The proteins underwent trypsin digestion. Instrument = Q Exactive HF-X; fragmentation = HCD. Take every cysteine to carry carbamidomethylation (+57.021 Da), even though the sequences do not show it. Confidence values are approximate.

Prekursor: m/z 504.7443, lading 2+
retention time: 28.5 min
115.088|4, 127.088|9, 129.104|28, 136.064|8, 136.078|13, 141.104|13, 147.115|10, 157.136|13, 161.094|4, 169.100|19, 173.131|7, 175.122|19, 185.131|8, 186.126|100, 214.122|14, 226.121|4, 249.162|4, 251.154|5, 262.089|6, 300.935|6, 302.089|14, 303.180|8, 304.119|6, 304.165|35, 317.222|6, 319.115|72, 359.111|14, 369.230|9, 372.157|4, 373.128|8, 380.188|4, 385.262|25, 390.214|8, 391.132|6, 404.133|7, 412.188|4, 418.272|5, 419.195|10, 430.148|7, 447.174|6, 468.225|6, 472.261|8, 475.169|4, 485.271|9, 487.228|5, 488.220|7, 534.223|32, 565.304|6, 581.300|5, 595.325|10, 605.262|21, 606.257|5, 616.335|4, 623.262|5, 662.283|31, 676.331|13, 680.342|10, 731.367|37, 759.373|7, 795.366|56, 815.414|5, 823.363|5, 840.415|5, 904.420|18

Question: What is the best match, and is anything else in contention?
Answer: NVDDM(ox)TGLK [confident]

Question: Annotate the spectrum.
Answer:
129.10	y_1-H2O
147.12	y_1
186.13	a_2
214.12	b_2
317.22	y_3
418.27	y_4
565.30	y_5
616.34	y_6-CH4SO
680.34	y_6
731.37	y_7-CH4SO
795.37	y_7

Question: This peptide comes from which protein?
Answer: Alkaline shock protein 23 (CNY62_12520, A0A1D2LB21, Brochothrix thermosphacta), residues 106 to 114; number of other genes with the same peptide: 1.

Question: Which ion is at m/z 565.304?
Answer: The annotation at m/z 565.304 is y_5, which stands for the last 5 residues (MTGLK), charge 1+.

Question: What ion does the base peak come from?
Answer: m/z 186.126: a_2, the first 2 residues (NV), charge 1+, minus CO.